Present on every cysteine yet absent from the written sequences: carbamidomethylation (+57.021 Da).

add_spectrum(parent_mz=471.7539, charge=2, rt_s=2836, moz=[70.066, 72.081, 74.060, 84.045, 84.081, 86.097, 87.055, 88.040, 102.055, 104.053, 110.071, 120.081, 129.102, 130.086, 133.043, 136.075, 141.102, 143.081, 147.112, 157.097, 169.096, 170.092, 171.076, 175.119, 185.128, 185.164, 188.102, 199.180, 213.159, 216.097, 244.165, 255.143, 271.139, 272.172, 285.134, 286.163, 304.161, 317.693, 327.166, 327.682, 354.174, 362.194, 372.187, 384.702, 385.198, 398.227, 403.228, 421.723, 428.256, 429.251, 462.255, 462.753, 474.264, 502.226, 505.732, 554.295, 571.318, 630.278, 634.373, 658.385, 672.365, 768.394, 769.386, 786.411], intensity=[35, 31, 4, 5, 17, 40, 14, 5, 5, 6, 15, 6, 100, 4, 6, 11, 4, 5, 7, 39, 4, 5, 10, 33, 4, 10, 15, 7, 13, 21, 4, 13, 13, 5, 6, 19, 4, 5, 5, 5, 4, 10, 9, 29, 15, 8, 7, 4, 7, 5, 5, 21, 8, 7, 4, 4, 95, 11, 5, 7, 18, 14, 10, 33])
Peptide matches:
#1 GVNTPALDR [0.99]
Modifications: none
Theoretical neutral mass: 941.4930 Da
Precursor mass error: +0.2 ppm
Matched intensity: 69%
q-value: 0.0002
Measured neutral mass: 941.493 Da
Order not shown by the fragments: G1-V2, L7-D8
Peak identities: 129.102 (a2) | 571.318 (y5) | 86.097 (immonium L/I) | 157.097 (b2) | 70.066 (immonium P) | 175.119 (y1) | 786.411 (y7) | 72.081 (immonium V) | 384.702 (y7-H2O^2) | 216.097 (int NT) | 286.163 (y5^2) | 672.365 (y6) | 385.198 (y7-NH3^2) | 188.102 (int NT-CO) | 87.055 (immonium N) | 271.139 (b3) | 769.386 (y7-NH3) | 372.187 (b4) | 474.264 (y4) | 403.228 (y3) | 327.682 (y6-H2O^2) | 88.040 (immonium D) | 74.060 (immonium T) | 141.102 (int PA-CO) | 354.174 (b4-H2O) | 554.295 (y5-NH3) | 185.128 (int AL) | 169.096 (int PA)

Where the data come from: For digestion, trypsin was used. Recorded with HCD fragmentation (instrument: Q Exactive HF).